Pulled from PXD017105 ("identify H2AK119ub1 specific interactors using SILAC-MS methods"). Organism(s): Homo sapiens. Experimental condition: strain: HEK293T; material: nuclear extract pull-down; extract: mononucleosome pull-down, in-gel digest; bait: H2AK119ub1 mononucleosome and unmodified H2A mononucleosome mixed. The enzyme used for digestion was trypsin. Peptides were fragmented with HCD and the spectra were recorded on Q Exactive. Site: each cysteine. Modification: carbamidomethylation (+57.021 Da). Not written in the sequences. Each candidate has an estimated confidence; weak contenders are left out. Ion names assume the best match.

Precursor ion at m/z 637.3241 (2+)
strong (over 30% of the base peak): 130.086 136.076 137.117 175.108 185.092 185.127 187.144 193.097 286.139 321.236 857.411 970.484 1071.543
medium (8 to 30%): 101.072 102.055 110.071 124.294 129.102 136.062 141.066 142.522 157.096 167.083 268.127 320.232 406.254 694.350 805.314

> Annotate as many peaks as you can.
m/z 321.236: y2
m/z 857.411: y6
m/z 136.076: immonium Y
m/z 286.139: b3-H2O
m/z 1071.543: y8
m/z 185.127: y1
m/z 185.092: b2-H2O
m/z 175.108: a2
m/z 694.350: y5
m/z 102.055: immonium E

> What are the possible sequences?
1) TTTIYEEDK[Label:13C(6)15N(2)]R[Label:13C(6)15N(4)] | high

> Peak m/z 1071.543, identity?
The m/z 1071.543 peak is y8, meaning the last 8 residues (TIYEEDKR), charge 1+.

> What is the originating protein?
Kinesin-like protein KIF23 (KIF23, Q02241), residues 578 to 587.